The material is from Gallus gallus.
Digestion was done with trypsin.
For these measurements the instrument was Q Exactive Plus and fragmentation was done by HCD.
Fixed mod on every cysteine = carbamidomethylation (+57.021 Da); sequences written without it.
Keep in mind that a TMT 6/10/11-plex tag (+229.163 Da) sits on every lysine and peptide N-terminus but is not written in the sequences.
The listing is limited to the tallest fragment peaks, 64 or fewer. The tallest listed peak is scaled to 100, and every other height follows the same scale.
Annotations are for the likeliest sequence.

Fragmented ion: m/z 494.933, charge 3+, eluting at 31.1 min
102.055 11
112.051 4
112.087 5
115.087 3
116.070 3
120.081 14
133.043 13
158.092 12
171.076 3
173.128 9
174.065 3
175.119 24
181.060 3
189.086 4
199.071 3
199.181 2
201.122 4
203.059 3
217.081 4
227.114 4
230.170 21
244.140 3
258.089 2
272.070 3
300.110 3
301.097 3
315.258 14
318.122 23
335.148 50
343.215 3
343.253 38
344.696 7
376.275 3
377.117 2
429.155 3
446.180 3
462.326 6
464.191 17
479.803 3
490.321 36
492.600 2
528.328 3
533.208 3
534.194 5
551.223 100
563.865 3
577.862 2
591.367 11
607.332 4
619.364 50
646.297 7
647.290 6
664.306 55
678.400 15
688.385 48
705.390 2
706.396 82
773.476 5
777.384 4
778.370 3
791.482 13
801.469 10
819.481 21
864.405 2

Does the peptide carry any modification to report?
No.

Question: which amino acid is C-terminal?
Residue: arginine (R).

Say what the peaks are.
y1 (175.12), y2 (335.15), y3 (464.19), y4 (551.22), y5 (664.31), y6 (777.38), b1 (343.25), b2 (490.32), b3 (619.36), b4 (706.40), b5 (819.48), y1-NH3 (158.09), y2-NH3 (318.12), y3-H2O (446.18), y4-H2O (533.21), y4-NH3 (534.19), y5-H2O (646.30), b4-H2O (688.39), b5-H2O (801.47), a1 (315.26), a2 (462.33), a3 (591.37), a4 (678.40), a5 (791.48), int SL-CO (173.13), int ES-CO (189.09), int ES-H2O (199.07), int SL (201.12), int ES (217.08), imm E (102.06), imm R-NH3 (112.09), imm F (120.08), imm C(cam) (133.04), tag ion (230.17)

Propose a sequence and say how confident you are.
  LFESLLSECR (0.99)

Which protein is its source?
Signal recognition particle subunit SRP68 (SRP68, Q5ZJ33), residues 311 to 320.

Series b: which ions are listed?
b1, b2, b3, b4 and b5.

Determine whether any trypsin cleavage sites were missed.
No site was missed.

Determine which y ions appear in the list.
y1, y2, y3, y4, y5 and y6.